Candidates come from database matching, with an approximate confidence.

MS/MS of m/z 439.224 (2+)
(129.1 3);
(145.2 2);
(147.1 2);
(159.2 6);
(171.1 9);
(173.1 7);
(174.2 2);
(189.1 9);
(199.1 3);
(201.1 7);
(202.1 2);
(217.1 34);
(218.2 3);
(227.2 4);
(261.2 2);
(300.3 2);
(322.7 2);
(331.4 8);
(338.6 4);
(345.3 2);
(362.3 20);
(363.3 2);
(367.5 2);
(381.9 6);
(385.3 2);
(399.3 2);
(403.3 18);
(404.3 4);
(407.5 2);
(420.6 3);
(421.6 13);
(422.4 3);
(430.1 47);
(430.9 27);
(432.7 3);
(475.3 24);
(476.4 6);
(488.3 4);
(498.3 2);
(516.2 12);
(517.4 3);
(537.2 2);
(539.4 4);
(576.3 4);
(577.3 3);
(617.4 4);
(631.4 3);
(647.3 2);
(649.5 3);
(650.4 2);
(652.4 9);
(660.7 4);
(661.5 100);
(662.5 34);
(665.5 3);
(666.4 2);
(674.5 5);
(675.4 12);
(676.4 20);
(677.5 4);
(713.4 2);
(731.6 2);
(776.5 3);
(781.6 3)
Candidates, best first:
#1 TDWITNK (confidence 99%)
Modified residues: none
Intensity explained: 64%
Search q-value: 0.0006
Measured neutral mass: 876.433 Da
Assignments:
(129.1 3) ?;
(145.2 2) ?;
(147.1 2) y1;
(159.2 6) imm(W);
(171.1 9) ?;
(173.1 7) ?;
(174.2 2) ?;
(189.1 9) a2;
(199.1 3) b2-H2O;
(201.1 7) ?;
(202.1 2) ?;
(217.1 34) b2;
(218.2 3) ?;
(227.2 4) ?;
(261.2 2) y2;
(300.3 2) ?;
(322.7 2) ?;
(331.4 8) y5++;
(338.6 4) ?;
(345.3 2) ?;
(362.3 20) y3;
(363.3 2) y3 isotope;
(367.5 2) ?;
(381.9 6) ?;
(385.3 2) b3-H2O;
(399.3 2) ?;
(403.3 18) b3;
(404.3 4) b3 isotope;
(407.5 2) ?;
(420.6 3) ?;
(421.6 13) ?;
(422.4 3) ?;
(430.1 47) precursor-H2O++;
(430.9 27) ?;
(432.7 3) ?;
(475.3 24) y4;
(476.4 6) y4 isotope;
(488.3 4) a4;
(498.3 2) b4-H2O;
(516.2 12) b4;
(517.4 3) b4 isotope;
(537.2 2) ?;
(539.4 4) ?;
(576.3 4) ?;
(577.3 3) ?;
(617.4 4) b5;
(631.4 3) ?;
(647.3 2) ?;
(649.5 3) ?;
(650.4 2) ?;
(652.4 9) ?;
(660.7 4) ?;
(661.5 100) y5;
(662.5 34) y5 isotope;
(665.5 3) ?;
(666.4 2) ?;
(674.5 5) ?;
(675.4 12) ?;
(676.4 20) ?;
(677.5 4) ?;
(713.4 2) b6-H2O;
(731.6 2) ?;
(776.5 3) y6;
(781.6 3) ?

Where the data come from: Species listed for the study: Bathymodiolus thermophilus and Bathymodiolus azoricus. Sample details: material: gill tissue. Cleavage enzyme: trypsin. Fragment masses are of low resolution, good to about 0.5 m/z.